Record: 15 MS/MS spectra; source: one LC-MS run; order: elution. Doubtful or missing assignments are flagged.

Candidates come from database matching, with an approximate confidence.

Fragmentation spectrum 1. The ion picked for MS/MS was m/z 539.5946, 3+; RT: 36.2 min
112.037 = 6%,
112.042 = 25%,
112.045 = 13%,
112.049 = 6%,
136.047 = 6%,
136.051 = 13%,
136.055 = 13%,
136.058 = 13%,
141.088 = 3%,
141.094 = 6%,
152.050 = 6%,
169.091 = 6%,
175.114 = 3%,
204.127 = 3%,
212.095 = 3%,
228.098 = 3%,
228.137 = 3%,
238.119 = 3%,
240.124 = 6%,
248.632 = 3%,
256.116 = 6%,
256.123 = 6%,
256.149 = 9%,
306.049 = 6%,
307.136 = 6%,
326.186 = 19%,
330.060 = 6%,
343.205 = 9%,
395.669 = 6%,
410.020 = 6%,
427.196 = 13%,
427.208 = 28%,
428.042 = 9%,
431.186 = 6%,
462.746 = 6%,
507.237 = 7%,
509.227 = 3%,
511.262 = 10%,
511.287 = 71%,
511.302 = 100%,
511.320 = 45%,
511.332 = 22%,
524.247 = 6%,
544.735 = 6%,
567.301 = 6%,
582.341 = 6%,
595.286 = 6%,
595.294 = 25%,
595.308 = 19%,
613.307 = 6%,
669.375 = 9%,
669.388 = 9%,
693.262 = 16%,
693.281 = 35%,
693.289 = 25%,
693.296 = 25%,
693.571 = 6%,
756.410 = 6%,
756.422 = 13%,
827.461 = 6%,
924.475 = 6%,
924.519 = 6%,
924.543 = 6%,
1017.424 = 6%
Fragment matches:
y(3) +PAR: 343.205
y(5) +PA: 511.302
y(5)^2: 256.149
y(6) +A: 582.341
y(7) +S: 669.375
y(8) +S: 756.410
y(10) +PA: 924.475
y(10)^2: 462.746
b(6): 693.281
b(7)^2 +P: 395.669
b(8)^2 +A: 431.186
y(3)-NH3: 326.186
b(4)-H3PO4: 427.208
b(6)-H3PO4: 595.294
b(10)-H2O: 1017.424
b(11)-H2O^2: 544.735
ID: RSNS(ph)PAPASSAPAPAR
Chance of being right: 85%
Not ruled out: RS(ph)NSPAPASSAPAPAR (10%)
Precursor error: +9.4 ppm
Share of listed intensity explained: 36%

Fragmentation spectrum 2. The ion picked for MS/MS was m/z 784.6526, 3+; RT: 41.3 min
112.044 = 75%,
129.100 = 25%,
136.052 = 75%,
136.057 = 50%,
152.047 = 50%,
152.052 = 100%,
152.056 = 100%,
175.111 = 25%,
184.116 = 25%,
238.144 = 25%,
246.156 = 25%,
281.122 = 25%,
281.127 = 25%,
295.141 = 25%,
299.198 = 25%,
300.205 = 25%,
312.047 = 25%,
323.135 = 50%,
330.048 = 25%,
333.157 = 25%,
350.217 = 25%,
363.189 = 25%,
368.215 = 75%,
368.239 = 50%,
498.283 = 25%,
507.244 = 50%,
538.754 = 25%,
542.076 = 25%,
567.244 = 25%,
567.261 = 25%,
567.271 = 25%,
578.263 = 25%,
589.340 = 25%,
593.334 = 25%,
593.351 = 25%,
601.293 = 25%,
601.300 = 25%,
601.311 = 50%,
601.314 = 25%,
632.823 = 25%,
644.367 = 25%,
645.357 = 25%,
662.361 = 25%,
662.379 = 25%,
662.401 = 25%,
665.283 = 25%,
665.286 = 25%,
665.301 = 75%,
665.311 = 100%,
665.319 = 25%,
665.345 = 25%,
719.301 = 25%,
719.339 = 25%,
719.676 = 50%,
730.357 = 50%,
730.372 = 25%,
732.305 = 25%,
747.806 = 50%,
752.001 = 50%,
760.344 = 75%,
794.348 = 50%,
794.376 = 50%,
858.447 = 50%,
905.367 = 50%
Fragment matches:
y(2) +AR: 246.156
y(4) +M(ox)N: 507.244
y(5) +A: 578.263
y(6) +S: 665.301
y(6)^2: 333.157
y(7) +E: 794.348
y(10)^2 +PNQ: 567.261
y(13)^2 +PPS(ph): 747.806
y(5)-NH3^2: 281.127
y(6)-CH4SO: 601.311
y(8)-NH3: 905.367
b(6)-H3PO4: 593.334
b(7)-H3PO4: 760.344
ID: KAVS(ph)PQS(ph)PPS(ph)PNQESAM(ox)NAR
Chance of being right: 80%
Not ruled out: none found

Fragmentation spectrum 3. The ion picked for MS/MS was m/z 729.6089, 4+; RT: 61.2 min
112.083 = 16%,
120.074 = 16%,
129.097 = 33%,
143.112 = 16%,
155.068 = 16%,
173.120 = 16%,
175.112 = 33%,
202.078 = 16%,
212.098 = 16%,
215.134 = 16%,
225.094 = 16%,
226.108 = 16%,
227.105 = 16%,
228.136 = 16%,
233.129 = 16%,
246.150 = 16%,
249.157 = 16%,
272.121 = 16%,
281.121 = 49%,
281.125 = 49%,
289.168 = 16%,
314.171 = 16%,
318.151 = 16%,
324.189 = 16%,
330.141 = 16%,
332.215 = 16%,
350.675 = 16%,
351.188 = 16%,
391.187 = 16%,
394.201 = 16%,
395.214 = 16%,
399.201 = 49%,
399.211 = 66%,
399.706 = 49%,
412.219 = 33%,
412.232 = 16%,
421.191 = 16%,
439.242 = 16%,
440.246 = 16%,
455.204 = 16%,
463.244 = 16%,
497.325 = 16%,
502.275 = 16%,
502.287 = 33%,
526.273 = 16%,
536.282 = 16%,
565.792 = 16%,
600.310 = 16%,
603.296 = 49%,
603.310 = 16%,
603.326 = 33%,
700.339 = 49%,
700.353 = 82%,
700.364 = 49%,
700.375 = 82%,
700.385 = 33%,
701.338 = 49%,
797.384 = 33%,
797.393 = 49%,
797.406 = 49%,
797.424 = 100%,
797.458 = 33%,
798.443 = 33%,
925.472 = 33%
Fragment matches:
y(5): 603.296
y(6) +P: 700.353
y(6)^2: 350.675
y(7) +P: 797.406
y(7)^2: 399.211
y(9) +GA: 925.472
y(9)^2: 463.244
b(10): 797.424
int PGGSI: 412.219
int RPAS: 412.232
int PYGH: 455.204
ID: GGPGGSILSAGPERPASPY(ph)TGGAPPYGHAR selected as M+1
Chance of being right: 30%
Not ruled out: GGPGGSILSAGPERPAS(ph)PYTGGAPPYGHAR selected as M+1 (15%); GGPGGSILS(ph)AGPERPASPYTGGAPPYGHAR selected as M+1 (5%)

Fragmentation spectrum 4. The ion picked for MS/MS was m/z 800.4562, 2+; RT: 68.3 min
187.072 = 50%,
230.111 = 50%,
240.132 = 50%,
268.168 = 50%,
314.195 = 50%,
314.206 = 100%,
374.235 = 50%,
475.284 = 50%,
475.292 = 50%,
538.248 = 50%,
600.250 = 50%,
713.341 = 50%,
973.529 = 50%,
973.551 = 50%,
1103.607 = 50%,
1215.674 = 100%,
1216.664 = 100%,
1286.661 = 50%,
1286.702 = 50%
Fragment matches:
y(3) +QVK: 374.235
y(4) +T: 475.284
y(9): 973.529
y(11) +LE: 1215.674
y(12) +A: 1286.702
b(3) +TVI: 314.206
ID: TVIALEEGNVVTQVK
Chance of being right: 80%
Not ruled out: none found

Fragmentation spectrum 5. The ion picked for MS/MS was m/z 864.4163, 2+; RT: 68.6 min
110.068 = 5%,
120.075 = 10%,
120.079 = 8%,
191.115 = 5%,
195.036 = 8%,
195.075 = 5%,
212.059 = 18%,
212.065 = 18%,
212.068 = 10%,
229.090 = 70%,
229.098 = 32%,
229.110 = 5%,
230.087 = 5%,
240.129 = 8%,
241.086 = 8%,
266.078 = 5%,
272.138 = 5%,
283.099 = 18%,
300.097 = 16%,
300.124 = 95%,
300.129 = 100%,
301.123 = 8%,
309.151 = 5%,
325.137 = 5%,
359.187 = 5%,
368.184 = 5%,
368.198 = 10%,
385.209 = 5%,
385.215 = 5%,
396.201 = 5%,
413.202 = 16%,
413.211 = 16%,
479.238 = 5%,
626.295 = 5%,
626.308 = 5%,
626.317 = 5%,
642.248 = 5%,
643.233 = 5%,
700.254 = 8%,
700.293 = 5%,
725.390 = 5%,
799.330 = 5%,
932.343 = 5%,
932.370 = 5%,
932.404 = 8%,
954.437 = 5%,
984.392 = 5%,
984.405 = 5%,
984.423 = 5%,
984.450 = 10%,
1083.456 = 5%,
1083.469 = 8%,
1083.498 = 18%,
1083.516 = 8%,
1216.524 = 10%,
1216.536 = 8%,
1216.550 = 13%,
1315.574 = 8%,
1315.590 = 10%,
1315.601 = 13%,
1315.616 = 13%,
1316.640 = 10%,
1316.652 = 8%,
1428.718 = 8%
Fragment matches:
y(8): 932.370
y(11) +GNI: 1216.524
y(12) +V: 1315.590
b(2) +NN: 229.090
b(3) +A: 300.129
b(4) +I: 413.211
b(2)-NH3: 212.065
b(3)-NH3: 283.099
a(3): 272.138
a(4): 385.215
immonium F: 120.079
ID: NNAIVGNIGHFDNEVD
Chance of being right: 75%
Not ruled out: none found

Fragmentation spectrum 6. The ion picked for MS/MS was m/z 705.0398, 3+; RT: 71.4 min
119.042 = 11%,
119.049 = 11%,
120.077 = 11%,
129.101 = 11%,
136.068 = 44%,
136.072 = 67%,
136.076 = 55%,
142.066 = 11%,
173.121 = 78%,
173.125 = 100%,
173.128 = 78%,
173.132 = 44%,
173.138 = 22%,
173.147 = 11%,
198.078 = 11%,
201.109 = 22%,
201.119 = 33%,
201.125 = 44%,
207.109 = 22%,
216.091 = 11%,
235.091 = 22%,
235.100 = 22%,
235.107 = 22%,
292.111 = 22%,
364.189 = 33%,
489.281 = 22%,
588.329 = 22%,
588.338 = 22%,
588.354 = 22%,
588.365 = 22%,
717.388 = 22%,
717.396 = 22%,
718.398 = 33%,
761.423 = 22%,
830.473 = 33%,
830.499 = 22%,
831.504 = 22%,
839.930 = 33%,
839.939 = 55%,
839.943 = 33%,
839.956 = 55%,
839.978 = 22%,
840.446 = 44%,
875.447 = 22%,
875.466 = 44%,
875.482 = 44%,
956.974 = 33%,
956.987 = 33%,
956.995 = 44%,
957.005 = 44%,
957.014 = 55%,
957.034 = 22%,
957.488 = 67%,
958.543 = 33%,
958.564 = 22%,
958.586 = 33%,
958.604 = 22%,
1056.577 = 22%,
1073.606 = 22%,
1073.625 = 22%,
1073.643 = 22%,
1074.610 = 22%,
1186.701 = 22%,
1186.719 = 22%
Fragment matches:
y(4): 489.281
y(5) +V: 588.354
y(6) +E: 717.388
y(7) +L: 830.473
y(8) +K: 958.564
y(9) +D: 1073.606
y(10) +L: 1186.701
y(15)^2: 839.943
y(16)^2 +A: 875.466
y(17)^2 +Y: 956.995
b(2) +SL: 201.125
b(3) +Y: 364.189
y(9)-NH3: 1056.577
a(2): 173.128
immonium Y: 136.076
y(15)^2 13C: 840.446
y(9) 13C: 1074.610
ID: SLYAGTNGYLDKLEVSQVR
Chance of being right: 99%
Not ruled out: none found
Precursor error: +5.9 ppm
Share of listed intensity explained: 29%

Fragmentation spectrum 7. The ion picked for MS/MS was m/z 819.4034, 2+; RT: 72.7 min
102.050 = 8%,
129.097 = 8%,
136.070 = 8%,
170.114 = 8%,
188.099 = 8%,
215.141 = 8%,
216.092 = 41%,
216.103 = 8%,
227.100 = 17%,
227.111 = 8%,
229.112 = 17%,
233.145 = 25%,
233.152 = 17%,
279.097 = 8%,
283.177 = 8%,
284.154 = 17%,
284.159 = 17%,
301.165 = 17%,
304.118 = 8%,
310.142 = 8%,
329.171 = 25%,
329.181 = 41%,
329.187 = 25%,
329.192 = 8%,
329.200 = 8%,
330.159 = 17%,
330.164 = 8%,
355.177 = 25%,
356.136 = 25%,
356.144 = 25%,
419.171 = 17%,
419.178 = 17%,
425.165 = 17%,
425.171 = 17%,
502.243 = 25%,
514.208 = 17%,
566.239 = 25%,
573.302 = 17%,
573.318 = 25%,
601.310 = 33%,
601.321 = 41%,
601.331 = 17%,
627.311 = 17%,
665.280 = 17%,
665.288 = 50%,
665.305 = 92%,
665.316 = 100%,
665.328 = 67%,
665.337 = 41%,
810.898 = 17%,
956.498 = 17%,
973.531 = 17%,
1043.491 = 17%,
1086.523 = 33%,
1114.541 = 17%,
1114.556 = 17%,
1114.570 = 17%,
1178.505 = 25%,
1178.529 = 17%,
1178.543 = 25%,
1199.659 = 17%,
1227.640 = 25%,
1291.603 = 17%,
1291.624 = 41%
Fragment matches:
y(2) +TL: 233.152
b(3) +RM(ox)D: 419.171
b(4) +F: 566.239
b(5) +V: 665.305
b(10): 1178.505
b(11) +I: 1291.603
y(2)-H2O: 215.141
y(3)-H2O: 329.181
y(3)-NH3: 330.164
y(6)-NH3: 601.321
b(4)-CH4SO: 502.243
b(5)-CH4SO: 601.310
prec-NH3^2: 810.898
int PEE: 356.144
ID: RM(ox)DFVPEESAINTL
Chance of being right: 75%
Not ruled out: none found

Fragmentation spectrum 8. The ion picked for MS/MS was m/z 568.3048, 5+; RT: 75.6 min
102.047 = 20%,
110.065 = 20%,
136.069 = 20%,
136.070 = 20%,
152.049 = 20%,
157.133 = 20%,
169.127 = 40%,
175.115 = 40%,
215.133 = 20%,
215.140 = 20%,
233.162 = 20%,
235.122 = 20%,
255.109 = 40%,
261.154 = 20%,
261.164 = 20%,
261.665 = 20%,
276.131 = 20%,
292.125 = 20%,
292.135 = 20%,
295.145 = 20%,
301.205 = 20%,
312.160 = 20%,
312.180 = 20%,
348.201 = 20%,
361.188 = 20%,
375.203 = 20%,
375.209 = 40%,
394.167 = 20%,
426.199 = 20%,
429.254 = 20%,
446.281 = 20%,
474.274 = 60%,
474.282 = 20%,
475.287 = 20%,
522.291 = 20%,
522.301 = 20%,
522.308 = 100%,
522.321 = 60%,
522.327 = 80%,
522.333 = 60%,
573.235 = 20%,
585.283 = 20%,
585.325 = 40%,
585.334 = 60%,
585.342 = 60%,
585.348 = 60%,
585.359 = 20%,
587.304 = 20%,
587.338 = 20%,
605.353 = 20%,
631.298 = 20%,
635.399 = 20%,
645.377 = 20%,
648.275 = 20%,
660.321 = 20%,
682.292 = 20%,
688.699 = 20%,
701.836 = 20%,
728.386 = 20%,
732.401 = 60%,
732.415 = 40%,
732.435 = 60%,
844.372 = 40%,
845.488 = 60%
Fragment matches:
y(2) +HR: 312.180
y(4) +PI: 522.321
y(4)^2: 261.665
y(5) +L: 635.399
y(18)^3: 688.699
b(2) +IF: 261.164
b(3) +N: 375.203
b(4) +V: 474.274
a(2): 233.162
a(4): 446.281
ID: IFNVLGEPVDNM(ox)GNVKVEETLPIHR selected as M+1
Chance of being right: 65%
Not ruled out: IFNVLGEPVDNM(ox)GN(deam)VKVEETLPIHR (10%); IFNVLGEPVDN(deam)M(ox)GNVKVEETLPIHR (5%)

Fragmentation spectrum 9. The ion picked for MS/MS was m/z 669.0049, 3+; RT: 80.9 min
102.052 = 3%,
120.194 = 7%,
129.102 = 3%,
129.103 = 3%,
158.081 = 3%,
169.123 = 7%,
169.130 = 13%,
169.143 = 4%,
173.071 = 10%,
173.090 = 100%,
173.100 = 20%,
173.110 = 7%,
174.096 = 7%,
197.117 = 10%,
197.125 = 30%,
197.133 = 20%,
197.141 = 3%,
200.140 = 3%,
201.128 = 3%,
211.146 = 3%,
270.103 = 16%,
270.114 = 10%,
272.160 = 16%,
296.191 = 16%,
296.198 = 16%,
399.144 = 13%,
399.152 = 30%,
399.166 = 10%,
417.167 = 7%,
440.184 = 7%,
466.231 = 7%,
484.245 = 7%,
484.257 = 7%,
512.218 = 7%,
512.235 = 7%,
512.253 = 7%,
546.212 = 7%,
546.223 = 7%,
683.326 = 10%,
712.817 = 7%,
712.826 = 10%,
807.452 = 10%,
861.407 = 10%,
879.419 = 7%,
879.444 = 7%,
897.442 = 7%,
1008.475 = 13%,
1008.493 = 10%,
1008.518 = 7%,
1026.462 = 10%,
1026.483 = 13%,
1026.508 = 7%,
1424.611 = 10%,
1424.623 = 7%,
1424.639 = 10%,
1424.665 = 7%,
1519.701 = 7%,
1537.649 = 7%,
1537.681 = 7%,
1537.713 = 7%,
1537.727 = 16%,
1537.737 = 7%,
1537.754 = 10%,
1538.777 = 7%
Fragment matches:
y(2) +PG: 173.090
y(3) +V: 272.160
b(7): 879.419
b(8) +F: 1026.483
b(12): 1424.623
b(12)^2: 712.817
b(13) +I: 1537.713
y(16)-NH3^2: 879.444
b(7)-H2O: 861.407
b(8)-H2O: 1008.475
b(13)-H2O: 1519.701
int PVV: 296.198
int PGDE: 399.152
int YEF: 440.184
int PGDEI: 512.235
ID: ETLDKYEFPGDEIPVVPG
Chance of being right: 90%
Not ruled out: none found
Precursor error: +10.0 ppm
Share of listed intensity explained: 37%

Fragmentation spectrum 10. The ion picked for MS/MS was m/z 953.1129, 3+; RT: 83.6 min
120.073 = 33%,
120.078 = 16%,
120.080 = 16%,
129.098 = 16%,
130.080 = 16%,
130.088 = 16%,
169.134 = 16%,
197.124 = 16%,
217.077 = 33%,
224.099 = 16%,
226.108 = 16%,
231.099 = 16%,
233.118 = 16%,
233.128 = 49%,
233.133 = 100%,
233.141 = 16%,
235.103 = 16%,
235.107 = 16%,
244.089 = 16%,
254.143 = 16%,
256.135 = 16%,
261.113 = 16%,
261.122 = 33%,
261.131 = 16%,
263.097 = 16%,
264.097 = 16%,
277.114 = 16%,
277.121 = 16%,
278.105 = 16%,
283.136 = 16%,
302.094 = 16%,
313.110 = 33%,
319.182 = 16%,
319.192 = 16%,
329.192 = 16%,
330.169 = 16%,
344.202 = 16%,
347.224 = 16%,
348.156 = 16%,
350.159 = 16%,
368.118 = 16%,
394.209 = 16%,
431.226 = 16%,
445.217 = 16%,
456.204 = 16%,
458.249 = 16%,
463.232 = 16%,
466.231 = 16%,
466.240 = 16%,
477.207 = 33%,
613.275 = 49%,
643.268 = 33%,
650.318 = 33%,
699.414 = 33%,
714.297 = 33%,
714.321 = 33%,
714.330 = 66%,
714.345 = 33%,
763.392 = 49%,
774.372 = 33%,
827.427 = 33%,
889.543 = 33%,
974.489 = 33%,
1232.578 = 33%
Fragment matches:
y(3) +TAK: 319.192
y(5) +MM(diox): 613.275
y(6) +T: 714.321
y(8) +FL: 974.489
y(10) +EE: 1232.578
b(2) +M(ox)I: 261.131
b(3) +S: 348.156
b(4) +E: 477.207
y(1)-NH3: 130.088
a(2): 233.133
immonium F: 120.080
ID: M(ox)ISEIDKDGSGTIDFEEFLTMM(diox)TAK
Chance of being right: 20%
Not ruled out: M(ox)ISEIDKDGSGTIDFEEFLTM(diox)MTAK (10%)

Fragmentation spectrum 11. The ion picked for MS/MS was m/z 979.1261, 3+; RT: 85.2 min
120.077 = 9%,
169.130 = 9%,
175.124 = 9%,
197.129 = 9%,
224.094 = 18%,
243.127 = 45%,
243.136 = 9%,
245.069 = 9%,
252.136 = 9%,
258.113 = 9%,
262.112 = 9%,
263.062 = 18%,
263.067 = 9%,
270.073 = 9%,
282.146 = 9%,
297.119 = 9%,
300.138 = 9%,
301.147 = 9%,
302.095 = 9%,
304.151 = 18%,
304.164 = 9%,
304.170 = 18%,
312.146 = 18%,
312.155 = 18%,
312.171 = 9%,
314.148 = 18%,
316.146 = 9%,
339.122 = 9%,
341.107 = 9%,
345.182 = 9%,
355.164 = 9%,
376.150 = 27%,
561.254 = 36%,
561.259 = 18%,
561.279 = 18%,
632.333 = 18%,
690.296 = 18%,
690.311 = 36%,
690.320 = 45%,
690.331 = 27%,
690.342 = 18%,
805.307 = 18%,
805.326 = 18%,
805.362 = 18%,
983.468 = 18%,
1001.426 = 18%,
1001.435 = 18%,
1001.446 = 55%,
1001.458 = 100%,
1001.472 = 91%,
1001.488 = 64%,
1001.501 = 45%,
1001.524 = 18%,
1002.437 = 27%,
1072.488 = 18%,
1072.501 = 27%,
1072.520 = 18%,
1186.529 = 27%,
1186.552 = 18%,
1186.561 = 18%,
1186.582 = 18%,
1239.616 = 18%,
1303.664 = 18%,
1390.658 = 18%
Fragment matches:
y(2) +ER: 304.164
y(5) +GAE: 561.259
y(6) +E: 690.311
y(7) +D: 805.326
y(9) +PV: 1001.458
y(10) +A: 1072.488
y(11) +N: 1186.529
b(10)-NH3: 1001.426
ID: ESANGDLALM(ox)DAVLEGFNAPVDEGAEER
Chance of being right: 90%
Not ruled out: none found
Precursor error: +12.8 ppm
Share of listed intensity explained: 18%

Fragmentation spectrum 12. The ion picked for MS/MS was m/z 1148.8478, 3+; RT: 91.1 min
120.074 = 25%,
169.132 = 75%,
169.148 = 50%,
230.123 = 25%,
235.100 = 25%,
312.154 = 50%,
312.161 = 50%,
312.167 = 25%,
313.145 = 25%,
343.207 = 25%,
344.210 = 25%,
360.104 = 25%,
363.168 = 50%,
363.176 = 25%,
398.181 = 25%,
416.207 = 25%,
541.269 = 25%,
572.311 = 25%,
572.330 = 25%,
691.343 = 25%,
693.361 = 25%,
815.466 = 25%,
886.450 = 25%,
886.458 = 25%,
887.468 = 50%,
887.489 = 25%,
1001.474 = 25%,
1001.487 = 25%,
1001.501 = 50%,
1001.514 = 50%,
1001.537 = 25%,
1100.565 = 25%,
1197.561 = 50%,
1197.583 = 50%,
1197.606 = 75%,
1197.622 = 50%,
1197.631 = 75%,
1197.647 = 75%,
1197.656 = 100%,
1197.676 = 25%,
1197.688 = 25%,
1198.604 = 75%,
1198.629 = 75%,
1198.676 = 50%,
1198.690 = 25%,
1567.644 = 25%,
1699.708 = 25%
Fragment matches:
y(3) +APR: 343.207
y(5) +TQ: 572.311
y(8) +AGW: 886.450
y(9) +D: 1001.474
y(10) +V: 1100.565
y(11) +P: 1197.606
b(3) +FSQ: 363.168
b(9): 887.468
b(5)-H2O: 541.269
ID: FSQPVGLASWADDEDDDFT(ph)APVDAGWTQAPR
Chance of being right: 50%
Not ruled out: FSQPVGLAS(ph)WADDEDDDFTAPVDAGWTQAPR (35%)

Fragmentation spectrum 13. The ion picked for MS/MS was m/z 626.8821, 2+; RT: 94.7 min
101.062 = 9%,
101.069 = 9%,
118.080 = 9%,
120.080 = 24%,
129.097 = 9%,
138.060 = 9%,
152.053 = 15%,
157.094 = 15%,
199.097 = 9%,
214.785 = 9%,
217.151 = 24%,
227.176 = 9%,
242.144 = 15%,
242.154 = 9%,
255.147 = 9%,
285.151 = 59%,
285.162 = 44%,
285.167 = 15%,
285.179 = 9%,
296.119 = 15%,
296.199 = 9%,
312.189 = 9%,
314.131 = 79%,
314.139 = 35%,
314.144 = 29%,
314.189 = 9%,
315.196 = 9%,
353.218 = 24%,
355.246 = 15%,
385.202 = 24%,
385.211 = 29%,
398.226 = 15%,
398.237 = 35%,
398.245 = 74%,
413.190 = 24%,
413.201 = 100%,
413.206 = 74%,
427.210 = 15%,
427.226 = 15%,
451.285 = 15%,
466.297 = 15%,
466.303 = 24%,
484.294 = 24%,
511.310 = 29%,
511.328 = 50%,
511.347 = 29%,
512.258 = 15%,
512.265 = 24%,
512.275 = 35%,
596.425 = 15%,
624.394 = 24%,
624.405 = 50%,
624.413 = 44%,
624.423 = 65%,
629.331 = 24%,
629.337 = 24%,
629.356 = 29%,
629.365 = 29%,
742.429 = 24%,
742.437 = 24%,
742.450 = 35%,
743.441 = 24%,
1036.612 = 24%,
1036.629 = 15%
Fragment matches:
y(2) +VV: 217.151
y(6): 629.356
y(7) +L: 742.437
b(3) +GVQ: 285.151
b(4) +L: 398.237
b(5) +L: 511.328
b(6) +L: 624.405
b(10): 1036.612
ID: GVQLLLPTDVVV
Chance of being right: 65%
Not ruled out: none found

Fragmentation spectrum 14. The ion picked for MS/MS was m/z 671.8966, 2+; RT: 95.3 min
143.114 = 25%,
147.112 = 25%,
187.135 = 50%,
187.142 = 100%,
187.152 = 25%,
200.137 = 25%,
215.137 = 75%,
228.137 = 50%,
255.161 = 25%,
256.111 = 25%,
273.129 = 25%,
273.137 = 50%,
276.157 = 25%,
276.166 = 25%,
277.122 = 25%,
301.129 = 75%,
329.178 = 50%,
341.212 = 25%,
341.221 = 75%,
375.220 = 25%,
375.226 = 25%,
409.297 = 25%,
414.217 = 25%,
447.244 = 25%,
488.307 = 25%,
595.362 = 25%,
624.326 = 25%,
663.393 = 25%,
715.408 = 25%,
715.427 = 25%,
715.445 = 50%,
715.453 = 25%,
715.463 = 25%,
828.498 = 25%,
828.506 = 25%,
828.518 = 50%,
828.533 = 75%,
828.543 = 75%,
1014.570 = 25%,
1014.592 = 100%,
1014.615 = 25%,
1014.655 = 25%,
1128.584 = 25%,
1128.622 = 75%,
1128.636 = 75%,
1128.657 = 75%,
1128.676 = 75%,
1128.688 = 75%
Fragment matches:
y(1) +K: 147.112
y(2) +E: 276.157
y(3) +V: 375.226
y(4) +L: 488.307
y(6) +NL: 715.427
y(7) +L: 828.518
y(8) +W: 1014.592
y(9) +N: 1128.636
b(2) +TI: 215.137
b(3) +N: 329.178
a(2): 187.142
ID: TINWLNLLVEK
Chance of being right: 99%
Not ruled out: none found
Precursor error: +9.7 ppm
Share of listed intensity explained: 29%

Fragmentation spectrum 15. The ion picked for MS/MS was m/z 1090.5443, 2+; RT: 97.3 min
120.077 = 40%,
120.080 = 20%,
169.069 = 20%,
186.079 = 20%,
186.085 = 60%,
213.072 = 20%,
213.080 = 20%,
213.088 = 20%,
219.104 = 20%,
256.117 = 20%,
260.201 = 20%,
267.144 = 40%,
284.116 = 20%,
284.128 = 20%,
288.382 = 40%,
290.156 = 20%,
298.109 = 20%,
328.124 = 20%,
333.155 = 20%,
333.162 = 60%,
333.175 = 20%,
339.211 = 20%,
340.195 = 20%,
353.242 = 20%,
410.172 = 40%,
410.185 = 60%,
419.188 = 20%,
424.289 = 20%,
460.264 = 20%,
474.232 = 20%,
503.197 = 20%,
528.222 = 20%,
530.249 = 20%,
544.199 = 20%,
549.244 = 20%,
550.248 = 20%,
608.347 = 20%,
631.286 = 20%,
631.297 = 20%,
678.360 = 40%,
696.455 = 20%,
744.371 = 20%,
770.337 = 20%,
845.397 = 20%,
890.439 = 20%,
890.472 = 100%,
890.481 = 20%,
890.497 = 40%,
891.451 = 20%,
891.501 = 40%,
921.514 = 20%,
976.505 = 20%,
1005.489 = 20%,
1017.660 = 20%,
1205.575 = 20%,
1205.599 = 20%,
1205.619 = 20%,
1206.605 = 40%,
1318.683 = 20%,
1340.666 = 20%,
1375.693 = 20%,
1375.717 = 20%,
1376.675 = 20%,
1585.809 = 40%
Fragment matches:
y(2) +LK: 260.201
y(8): 890.472
y(9) +D: 1005.489
y(11) +AE: 1205.575
y(13) +GL: 1375.693
y(15) +PL: 1585.809
b(2) +GQ: 186.085
b(3) +F: 333.155
b(8)-NH3: 845.397
int FFD: 410.172
immonium F: 120.080
ID: GQFFDPLGLAEDPDAFAELK
Chance of being right: 85%
Not ruled out: none found
Precursor error: +12.2 ppm
Share of listed intensity explained: 23%

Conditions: Material from Chlamydomonas reinhardtii was analysed. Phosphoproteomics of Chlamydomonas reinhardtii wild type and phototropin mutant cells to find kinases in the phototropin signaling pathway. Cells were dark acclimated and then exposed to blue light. Digestion enzyme: trypsin. Spectra from TripleTOF 5600.